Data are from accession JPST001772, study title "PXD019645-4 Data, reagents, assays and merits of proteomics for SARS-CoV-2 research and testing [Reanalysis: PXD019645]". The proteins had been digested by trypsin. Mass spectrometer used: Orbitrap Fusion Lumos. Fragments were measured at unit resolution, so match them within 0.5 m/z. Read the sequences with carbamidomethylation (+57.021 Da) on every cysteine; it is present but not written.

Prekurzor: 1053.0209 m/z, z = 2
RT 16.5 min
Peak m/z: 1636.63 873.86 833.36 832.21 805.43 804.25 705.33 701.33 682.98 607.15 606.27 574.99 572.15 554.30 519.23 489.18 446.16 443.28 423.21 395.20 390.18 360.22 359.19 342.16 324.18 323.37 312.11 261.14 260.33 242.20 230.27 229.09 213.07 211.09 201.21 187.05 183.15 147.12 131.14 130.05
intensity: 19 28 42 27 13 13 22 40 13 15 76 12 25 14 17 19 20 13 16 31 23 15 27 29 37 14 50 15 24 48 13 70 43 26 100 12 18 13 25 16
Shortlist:
- EVIQPDVMEEMVVSCVIK | 0.99
PTMs: only the fixed ones | Chemical formula: C90H153N21O30S3 | Monoisotopic mass: 2104.0254 Da | Intensity explained: 49% | Cleavages seen: 9 of 17 | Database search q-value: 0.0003
What each peak is:
- a2, 201.21
- y5, 606.27
- b2, 229.09
- y2-H2O, 242.20
- b3-H2O, 324.18
- b3, 342.16
- y3, 359.19
- b2-H2O, 211.09
- y2, 260.33
- y6, 705.33
- y4, 519.23
- y1-NH3, 130.05
- y5 iso1, 607.15
- y1, 147.12
- y7, 804.25